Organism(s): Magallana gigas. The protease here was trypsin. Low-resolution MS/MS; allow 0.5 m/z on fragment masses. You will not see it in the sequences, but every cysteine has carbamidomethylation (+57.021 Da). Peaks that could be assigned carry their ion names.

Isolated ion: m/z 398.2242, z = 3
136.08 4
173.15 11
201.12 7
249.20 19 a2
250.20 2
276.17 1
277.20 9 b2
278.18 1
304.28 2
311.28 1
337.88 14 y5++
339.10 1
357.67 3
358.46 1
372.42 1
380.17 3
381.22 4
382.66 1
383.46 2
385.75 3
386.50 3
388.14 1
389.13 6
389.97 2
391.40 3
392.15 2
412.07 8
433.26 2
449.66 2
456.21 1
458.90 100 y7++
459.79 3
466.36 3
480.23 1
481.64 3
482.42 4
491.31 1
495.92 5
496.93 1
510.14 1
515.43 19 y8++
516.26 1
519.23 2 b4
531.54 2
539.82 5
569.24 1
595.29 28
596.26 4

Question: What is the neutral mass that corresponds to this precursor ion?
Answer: Evaluating 3 × (m/z − 1.00728) gives 1191.651 Da.

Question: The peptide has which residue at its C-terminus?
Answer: Arginine, i.e. R.

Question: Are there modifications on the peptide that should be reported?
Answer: No modification to report.

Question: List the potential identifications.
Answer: YLLELKEER
Posterior probability: 0.99
Next best: none in contention